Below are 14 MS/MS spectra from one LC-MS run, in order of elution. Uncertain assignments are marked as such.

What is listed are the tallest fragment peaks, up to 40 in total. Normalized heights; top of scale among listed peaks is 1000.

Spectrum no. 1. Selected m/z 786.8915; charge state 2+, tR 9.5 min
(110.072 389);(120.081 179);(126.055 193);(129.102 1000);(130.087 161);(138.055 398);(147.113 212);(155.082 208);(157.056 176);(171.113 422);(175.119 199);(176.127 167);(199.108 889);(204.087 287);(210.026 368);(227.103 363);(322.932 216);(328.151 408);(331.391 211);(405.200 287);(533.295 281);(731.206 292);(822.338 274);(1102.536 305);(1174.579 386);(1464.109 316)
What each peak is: 129.102 [y1-H2O]; 199.108 [b2]; 171.113 [a2]; 328.151 [b3]; 405.200 [y3]; 533.295 [y4]; 147.113 [y1]; 130.087 [y1-NH3]
First choice: TPEAAEDVNIKEEK, 0.90
Mods: none
Elemental formula: C66H109N17O27
Matched intensity: 43%
Protein's organism: Glycine max
Precursor neutral mass: 1571.768 Da

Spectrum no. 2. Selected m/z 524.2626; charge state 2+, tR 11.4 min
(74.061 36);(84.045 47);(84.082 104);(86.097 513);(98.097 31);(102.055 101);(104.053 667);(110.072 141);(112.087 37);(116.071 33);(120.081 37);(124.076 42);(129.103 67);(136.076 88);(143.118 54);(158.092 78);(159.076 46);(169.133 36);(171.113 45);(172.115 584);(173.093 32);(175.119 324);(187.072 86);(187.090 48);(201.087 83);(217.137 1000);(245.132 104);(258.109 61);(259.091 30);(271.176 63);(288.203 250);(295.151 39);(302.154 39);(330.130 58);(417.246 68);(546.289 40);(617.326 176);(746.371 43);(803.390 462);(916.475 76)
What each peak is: 217.137 [a2]; 104.053 [imm(M)]; 86.097 [imm(L/I)]; 803.390 [y8]; 84.082 [imm(K-NH3)]; 245.132 [b2]; 916.475 [y9]; 129.103 [y1-H2O]; 143.118 [int(LG-CO)]; 171.113 [int(LG)]; 746.371 [y7]; 302.154 [b3]
First choice: MLGSNVSPDK, 0.40
Precursor neutral mass: 1046.511 Da

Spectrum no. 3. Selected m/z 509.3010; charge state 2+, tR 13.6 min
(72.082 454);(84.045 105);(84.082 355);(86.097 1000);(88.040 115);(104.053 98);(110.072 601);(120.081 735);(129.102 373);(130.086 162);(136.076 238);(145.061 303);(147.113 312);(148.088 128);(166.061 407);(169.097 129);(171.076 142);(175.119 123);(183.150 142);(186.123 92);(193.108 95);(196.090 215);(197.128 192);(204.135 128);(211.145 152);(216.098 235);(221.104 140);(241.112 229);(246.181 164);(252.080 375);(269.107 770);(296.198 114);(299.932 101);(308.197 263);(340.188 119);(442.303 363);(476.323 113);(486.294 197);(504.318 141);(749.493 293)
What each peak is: 86.097 [imm(L/I)]; 269.107 [b2]; 110.072 [imm(H)]; 72.082 [imm(V)]; 129.102 [y1-H2O]; 442.303 [y4]; 84.082 [imm(K-NH3)]; 147.113 [y1]; 749.493 [y7]; 308.197 [int(PPL)]; 241.112 [a2]; 197.128 [int(PV)]; 246.181 [y2]; 130.086 [y1-NH3]; 211.145 [int(PL)]; 183.150 [int(PL-CO)]; 504.318 [int(PPLPV)]; 296.198 [int(PVV)]; 104.053 [imm(M)]
First choice: MHPPLPVVK, 0.99
Mods: none
Elemental formula: C48H80N12O10S
Matched intensity: 59%
Precursor neutral mass: 1016.587 Da

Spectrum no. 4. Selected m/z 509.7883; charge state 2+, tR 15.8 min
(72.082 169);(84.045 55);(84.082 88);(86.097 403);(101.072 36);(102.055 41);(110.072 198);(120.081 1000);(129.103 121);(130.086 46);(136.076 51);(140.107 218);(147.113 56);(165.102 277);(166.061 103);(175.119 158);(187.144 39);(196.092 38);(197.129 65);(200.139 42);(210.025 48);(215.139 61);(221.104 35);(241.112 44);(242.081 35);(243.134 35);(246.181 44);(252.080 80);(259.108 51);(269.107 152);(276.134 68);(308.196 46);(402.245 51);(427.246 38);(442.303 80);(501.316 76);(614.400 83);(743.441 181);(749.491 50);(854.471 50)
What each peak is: 120.081 [imm(F)]; 86.097 [imm(L/I)]; 743.441 [y6]; 72.082 [imm(V)]; 175.119 [y1]; 614.400 [y5]; 501.316 [y4]; 276.134 [b2]; 215.139 [int(EI-CO)]; 84.045 [imm(E-H2O)]; 402.245 [y3]; 259.108 [b2-NH3]; 854.471 [y7-NH3]; 102.055 [imm(E)]; 427.246 [y7-H2O 2+]; 101.072 [imm(Q)]; 243.134 [int(EI)]
First choice: FQEIVNIR, 0.99
Mods: none
Elemental formula: C46H75N13O13
Matched intensity: 57%
Precursor neutral mass: 1017.562 Da

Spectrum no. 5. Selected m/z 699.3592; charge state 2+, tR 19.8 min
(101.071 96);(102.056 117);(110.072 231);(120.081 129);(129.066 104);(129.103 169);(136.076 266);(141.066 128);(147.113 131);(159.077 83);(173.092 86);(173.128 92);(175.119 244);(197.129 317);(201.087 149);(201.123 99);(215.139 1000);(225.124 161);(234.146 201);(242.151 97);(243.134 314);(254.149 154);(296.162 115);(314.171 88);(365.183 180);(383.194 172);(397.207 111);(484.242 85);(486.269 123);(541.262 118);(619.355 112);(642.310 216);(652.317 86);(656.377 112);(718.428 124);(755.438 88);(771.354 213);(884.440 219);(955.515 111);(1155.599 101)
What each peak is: 215.139 [a2]; 243.134 [b2]; 136.076 [imm(Y)]; 884.440 [y8]; 642.310 [y6]; 771.354 [y7]; 234.146 [y2]; 383.194 [b4-H2O]; 129.103 [y1-H2O]; 225.124 [b2-H2O]; 147.113 [y1]; 141.066 [int(AS-H2O)]; 541.262 [y5]; 102.056 [a1]; 296.162 [b3-H2O]; 397.207 [y3]; 1155.599 [y11]; 201.123 [int(SL)]; 173.128 [int(SL-CO)]; 314.171 [b3]; 484.242 [y4]; 159.077 [int(AS)]
First choice: EIASLIETGSYSK, 0.55; else EIASIIETGSYSK, 0.30
Precursor neutral mass: 1396.704 Da

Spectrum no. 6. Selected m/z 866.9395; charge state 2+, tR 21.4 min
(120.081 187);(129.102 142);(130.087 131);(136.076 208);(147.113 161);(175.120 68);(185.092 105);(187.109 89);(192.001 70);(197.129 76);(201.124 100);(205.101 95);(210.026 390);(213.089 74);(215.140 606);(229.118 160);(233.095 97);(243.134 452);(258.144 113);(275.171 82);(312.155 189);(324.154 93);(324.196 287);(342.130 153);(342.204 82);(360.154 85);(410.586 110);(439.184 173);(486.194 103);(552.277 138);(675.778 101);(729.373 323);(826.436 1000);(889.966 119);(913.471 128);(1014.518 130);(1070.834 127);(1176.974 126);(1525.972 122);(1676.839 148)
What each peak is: 826.436 [y7]; 215.140 [a2]; 243.134 [b2]; 729.373 [y6]; 324.196 [b3-H2O]; 120.081 [imm(F)]; 439.184 [int(PPED)]; 147.113 [y1]; 229.118 [int(VE)]; 342.130 [int(PED)]; 129.102 [y1-H2O]; 130.087 [y1-NH3]; 1014.518 [y9]; 913.471 [y8]; 258.144 [y2-NH3]; 185.092 [int(SP)]; 201.124 [int(VE-CO)]; 324.154 [int(PPE)]; 275.171 [y2]; 342.204 [b3]
First choice: EIVETFTSPPEDIQK, 0.99
Mods: none
Elemental formula: C77H121N17O28
Matched intensity: 65%
Precursor neutral mass: 1731.864 Da

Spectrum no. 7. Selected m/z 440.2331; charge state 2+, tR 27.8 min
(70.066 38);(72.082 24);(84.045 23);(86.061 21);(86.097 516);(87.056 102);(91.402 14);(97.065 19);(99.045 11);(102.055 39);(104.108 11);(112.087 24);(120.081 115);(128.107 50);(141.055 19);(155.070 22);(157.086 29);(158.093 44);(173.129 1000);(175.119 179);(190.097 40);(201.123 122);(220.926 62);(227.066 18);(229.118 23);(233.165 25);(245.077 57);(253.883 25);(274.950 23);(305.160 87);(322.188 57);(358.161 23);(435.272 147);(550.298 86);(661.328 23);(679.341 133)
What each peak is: 173.129 [a2]; 86.097 [imm(L/I)]; 175.119 [y1]; 435.272 [y3]; 679.341 [y5]; 201.123 [b2]; 120.081 [imm(F)]; 305.160 [y2-NH3]; 550.298 [y4]; 322.188 [y2]; 245.077 [int(ED)]; 158.093 [y1-NH3]; 102.055 [imm(E)]; 112.087 [imm(R-NH3)]; 229.118 [int(DI)]; 358.161 [int(LED)]; 84.045 [imm(E-H2O)]; 661.328 [y5-H2O]; 227.066 [int(ED-H2O)]
First choice: SLEDIFR, 0.90
Mods: none
Elemental formula: C39H62N10O13
Matched intensity: 84%
Precursor neutral mass: 878.452 Da

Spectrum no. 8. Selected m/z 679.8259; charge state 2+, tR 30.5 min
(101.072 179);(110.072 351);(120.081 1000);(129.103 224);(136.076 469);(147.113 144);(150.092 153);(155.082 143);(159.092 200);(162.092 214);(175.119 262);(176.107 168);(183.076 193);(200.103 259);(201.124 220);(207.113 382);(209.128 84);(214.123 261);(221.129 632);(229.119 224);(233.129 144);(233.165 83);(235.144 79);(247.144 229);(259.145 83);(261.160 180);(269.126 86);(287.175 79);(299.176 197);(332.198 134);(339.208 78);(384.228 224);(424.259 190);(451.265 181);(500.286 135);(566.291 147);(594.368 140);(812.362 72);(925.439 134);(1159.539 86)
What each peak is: 120.081 [imm(F)]; 136.076 [imm(Y)]; 175.119 [y1]; 200.103 [b2]; 183.076 [b2-NH3]; 451.265 [y3]; 101.072 [imm(Q)]; 566.291 [y4]; 925.439 [y7]; 269.126 [b3-H2O]; 1159.539 [y9]; 259.145 [a3]; 812.362 [y6]
First choice: AQSFLMDDIYR, 0.99
Mods: none
Elemental formula: C60H91N15O19S
Matched intensity: 37%
Precursor neutral mass: 1357.637 Da

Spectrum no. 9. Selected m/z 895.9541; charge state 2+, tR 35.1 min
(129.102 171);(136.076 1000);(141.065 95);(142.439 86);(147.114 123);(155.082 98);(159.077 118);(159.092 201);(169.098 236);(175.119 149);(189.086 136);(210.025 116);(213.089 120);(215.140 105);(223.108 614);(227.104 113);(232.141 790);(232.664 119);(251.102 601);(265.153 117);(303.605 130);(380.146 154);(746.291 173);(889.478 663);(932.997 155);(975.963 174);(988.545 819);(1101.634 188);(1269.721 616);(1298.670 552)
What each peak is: 136.076 [imm(Y)]; 988.545 [y10]; 232.141 [y2]; 889.478 [y9]; 1269.721 [y13]; 169.098 [int(PA)]; 1101.634 [y11]; 175.119 [y1]; 213.089 [int(DP)]; 159.077 [int(TG)]; 215.140 [int(TI)]; 141.065 [int(TG-H2O)]
First choice: AGYDDPAIVTGLGTIDGR, 0.90
Mods: none
Elemental formula: C77H123N21O28
Matched intensity: 56%
Precursor neutral mass: 1789.894 Da

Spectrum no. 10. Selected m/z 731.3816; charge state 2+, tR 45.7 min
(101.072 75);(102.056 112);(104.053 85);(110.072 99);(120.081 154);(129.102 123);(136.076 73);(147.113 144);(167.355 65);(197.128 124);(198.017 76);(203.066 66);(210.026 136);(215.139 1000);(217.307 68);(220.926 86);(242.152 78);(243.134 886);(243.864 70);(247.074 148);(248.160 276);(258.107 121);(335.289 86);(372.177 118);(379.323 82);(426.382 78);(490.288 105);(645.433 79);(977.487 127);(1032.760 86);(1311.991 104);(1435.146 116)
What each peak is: 215.139 [a2]; 243.134 [b2]; 248.160 [y2]; 247.074 [int(DM)]; 147.113 [y1]; 977.487 [y8]; 129.102 [y1-H2O]; 258.107 [int(QE)]; 372.177 [b3]; 102.056 [imm(E)]; 490.288 [y4]; 104.053 [imm(M)]; 242.152 [int(LQ)]; 101.072 [imm(Q)]
First choice: LEEIDMLQELTK, 0.99
Mods: none
Elemental formula: C63H108N14O23S
Matched intensity: 67%
Precursor neutral mass: 1460.749 Da

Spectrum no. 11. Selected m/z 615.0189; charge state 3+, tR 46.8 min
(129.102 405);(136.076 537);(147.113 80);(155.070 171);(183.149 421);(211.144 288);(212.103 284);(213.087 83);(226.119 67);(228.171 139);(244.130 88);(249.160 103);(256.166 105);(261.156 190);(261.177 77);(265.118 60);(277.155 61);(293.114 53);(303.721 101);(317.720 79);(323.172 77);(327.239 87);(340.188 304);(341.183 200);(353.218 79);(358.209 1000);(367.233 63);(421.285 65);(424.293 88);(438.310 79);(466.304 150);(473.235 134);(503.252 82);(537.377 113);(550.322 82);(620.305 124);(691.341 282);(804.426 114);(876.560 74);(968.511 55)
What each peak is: 358.209 [y3]; 136.076 [imm(Y)]; 129.102 [y1-H2O]; 340.188 [int(PIE)]; 211.144 [b2-NH3]; 212.103 [int(PN)]; 691.341 [y6]; 341.183 [y3-NH3]; 261.156 [y2]; 228.171 [b2]; 473.235 [y4]; 620.305 [y5]; 804.426 [y7]; 537.377 [b5]; 249.160 [int(YL-CO)]; 244.130 [y2-NH3]; 424.293 [b4]; 327.239 [b3]; 213.087 [int(DP)]; 503.252 [int(PIEY)]; 550.322 [int(PLPIE)]; 147.113 [y1]; 317.720 [b6 2+]; 438.310 [int(KVPL)]; 876.560 [b8]; 421.285 [int(PLPI)]; 277.155 [int(YL)]; 265.118 [int(EY-CO)]; 293.114 [int(EY)]
First choice: VKVPLPIEYLAFDPNK, 0.99
Mods: none
Elemental formula: C89H139N19O23
Matched intensity: 79%
Protein's organism: Glycine max
Precursor neutral mass: 1842.035 Da

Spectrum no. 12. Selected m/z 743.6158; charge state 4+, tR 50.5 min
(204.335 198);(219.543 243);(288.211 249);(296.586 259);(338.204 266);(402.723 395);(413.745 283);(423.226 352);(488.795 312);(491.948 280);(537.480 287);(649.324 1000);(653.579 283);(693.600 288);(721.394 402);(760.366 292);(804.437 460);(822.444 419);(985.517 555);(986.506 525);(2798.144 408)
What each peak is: 649.324 [y5]; 985.517 [b9]; 804.437 [b8-H2O]; 822.444 [b8]; 721.394 [b7]; 402.723 [b8-H2O 2+]; 423.226 [y3]; 760.366 [y6-NH3]
First choice: RPGAPLETYVFAMFDENQKQPEFEK, 0.60
Precursor neutral mass: 2970.434 Da

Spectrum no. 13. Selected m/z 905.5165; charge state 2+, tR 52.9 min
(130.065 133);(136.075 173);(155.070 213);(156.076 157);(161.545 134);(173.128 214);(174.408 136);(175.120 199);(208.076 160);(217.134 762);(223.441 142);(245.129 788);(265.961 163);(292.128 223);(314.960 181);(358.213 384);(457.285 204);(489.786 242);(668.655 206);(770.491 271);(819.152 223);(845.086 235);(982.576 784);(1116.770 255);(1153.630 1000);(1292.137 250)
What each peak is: 1153.630 [b11]; 982.576 [y9]; 358.213 [int(IPF)]; 770.491 [y7]; 173.128 [a2]; 175.120 [y1]
First choice: SIPFLVGNPDIALVQAR, 0.90
Mods: none
Elemental formula: C83H136N22O23
Matched intensity: 36%
Precursor neutral mass: 1809.018 Da

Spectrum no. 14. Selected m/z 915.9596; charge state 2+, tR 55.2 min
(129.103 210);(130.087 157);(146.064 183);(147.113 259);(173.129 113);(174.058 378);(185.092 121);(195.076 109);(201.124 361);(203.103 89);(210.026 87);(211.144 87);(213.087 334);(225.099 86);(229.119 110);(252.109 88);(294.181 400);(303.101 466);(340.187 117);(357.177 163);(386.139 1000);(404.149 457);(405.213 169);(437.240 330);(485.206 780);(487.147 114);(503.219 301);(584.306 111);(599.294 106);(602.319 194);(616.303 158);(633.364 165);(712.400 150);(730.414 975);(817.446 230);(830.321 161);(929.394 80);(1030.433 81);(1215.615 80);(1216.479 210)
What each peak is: 386.139 [b3-H2O]; 730.414 [y6]; 485.206 [b4-H2O]; 303.101 [b2]; 404.149 [b3]; 294.181 [y2]; 174.058 [b1]; 201.124 [int(TV)]; 437.240 [int(PPLE)]; 503.219 [b4]; 147.113 [y1]; 817.446 [y7]; 129.103 [y1-H2O]; 146.064 [a1]; 405.213 [y3-H2O]; 633.364 [y5]; 616.303 [b5]; 130.087 [y1-NH3]; 712.400 [y6-H2O]; 185.092 [int(SP)]; 340.187 [int(PLE)]; 173.129 [int(TV-CO)]; 584.306 [int(PPLEF)]; 252.109 [int(NH)]; 211.144 [int(PL)]; 225.099 [int(HS)]; 1215.615 [y10]
First choice: (+42.01)-METVLFNHSPPLEFK, 0.99
Mods: acetylation on the N-terminus
Elemental formula: C85H127N19O24S
Matched intensity: 81%
Protein's organism: Glycine max
Precursor neutral mass: 1829.905 Da

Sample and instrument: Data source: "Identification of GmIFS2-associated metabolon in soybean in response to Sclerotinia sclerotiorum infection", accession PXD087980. The sample material stems from Glycine max. The study looks for proteins that associate with soybean isoflavone synthase 2 (GmIFS2) in stems infected with Sclerotinia sclerotiorum, to characterise the isoflavonoid metabolon linked to glyceollin biosynthesis. GmIFS2-YFP transgenic plants were pulled down with anti-GFP beads and compared with wild-type extracts spiked with recombinant YFP, with three biological replicates per group. Protease for the digest: trypsin. Instrument used: Q Exactive.